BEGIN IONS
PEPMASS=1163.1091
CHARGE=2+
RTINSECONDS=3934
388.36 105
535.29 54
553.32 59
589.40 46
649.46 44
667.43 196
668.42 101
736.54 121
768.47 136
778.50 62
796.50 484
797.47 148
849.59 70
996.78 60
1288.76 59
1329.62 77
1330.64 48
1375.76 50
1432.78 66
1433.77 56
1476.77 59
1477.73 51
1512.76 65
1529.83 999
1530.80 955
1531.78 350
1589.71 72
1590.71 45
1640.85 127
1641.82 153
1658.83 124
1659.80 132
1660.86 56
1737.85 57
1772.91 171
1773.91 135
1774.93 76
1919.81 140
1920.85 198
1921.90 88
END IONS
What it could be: {"[iTRAQ8plex]-TFNEPGSEYFIFLLSTR": "99%"}
Formula: C102[13C]7H161N24[15N]O31 | Calculated monoisotopic mass: 2324.1996 Da | Explained intensity: 88% | Bond coverage: 11 of 16 | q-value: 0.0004 | Observed mass: 2324.204 Da | Order not fixed by the main ion series: E8-Y9, L13-R17
Annotation: 535.29: b2-H2O | 553.32: b2 | 589.40: y5 | 649.46: b3-H2O | 667.43: b3 | 668.42: b3 M+1 | 736.54: y6 | 768.47: a4 | 778.50: b4-H2O | 796.50: b4 | 797.47: b4 M+1 | 849.59: y7 | 996.78: y8 | 1288.76: y10 | 1329.62: b9 | 1330.64: b9 M+1 | 1375.76: y11 | 1432.78: y12 | 1433.77: y12 M+1 | 1476.77: b10 | 1477.73: b10 M+1 | 1512.76: y13-NH3 | 1529.83: y13 | 1530.80: y13 M+1 | 1589.71: b11 | 1590.71: b11 M+1 | 1640.85: y14-H2O | 1641.82: y14-NH3 | 1658.83: y14 | 1659.80: y14 M+1 | 1772.91: y15 | 1773.91: y15 M+1 | 1919.81: y16 | 1920.85: y16 M+1

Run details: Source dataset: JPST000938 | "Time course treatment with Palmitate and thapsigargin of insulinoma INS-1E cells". Species sampled: Rattus rattus. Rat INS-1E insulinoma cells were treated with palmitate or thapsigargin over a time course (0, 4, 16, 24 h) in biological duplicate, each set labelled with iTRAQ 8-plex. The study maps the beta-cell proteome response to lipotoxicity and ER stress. Sample conditions: material: INS-1E insulinoma cells; strain: INS-1E. Enzyme: trypsin. Recorded with CID fragmentation (instrument: LTQ Orbitrap Velos). Fragments were measured at unit resolution, so match them within 0.5 m/z.